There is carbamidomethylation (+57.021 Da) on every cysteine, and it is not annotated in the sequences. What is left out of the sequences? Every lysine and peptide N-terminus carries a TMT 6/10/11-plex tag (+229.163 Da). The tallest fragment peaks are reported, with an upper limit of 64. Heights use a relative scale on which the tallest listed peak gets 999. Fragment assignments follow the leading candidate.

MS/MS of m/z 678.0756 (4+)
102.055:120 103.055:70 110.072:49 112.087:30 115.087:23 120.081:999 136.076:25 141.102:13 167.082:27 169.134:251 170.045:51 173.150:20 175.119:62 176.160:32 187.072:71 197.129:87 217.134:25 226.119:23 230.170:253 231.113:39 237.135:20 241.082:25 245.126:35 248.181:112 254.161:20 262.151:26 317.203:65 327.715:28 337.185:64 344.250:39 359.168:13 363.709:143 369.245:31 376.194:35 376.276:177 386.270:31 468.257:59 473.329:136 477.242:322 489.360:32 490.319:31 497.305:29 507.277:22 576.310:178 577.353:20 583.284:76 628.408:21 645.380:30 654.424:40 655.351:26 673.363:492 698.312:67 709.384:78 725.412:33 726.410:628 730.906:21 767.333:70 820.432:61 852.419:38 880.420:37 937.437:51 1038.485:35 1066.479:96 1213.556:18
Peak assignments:
  120.081 immonium F
  726.410 b5
  673.363 y6
  477.242 y4
  230.170 tag ion
  169.134 PV-CO internal
  576.310 y5
  363.709 b5++
  102.055 immonium E
  197.129 PV internal
  709.384 b5-NH3
  583.284 PRVDD internal
  187.072 GE internal
  698.312 PRVDDD internal
  337.185 y6++
  175.119 y1
  820.432 y7
  468.257 DPRV internal
  245.126 y2-NH3
  376.194 y3
  386.270 b1
  112.087 immonium R-NH3
  497.305 b3-NH3
  655.351 y6-H2O
  262.151 y2
  226.119 GAP internal
  254.161 PR internal
  359.168 y3-NH3
Best match: RGAPDPRVDDDS(ph)LGEFPVTNSR (0.99)
Formula: C108[13C]4H179N33[15N]O42P | Calculated monoisotopic mass: 2708.2758 Da | Precursor mass error: -0.9 ppm | Protein: Zinc finger protein ubi-d4 (DPF2, Q92785) | Position in protein: 131-152 | Species: Homo sapiens | Observed mass: 2708.273 Da | Order not fixed by the main ion series: G2-D5, P6-E15

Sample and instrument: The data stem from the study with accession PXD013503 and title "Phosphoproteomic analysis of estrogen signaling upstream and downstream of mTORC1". Derived from Homo sapiens. Experimental condition: strain: MCF-7; material: cells; mixed conditions: estrogen; estrogen plus rapamycin. These spectra were measured on Q Exactive.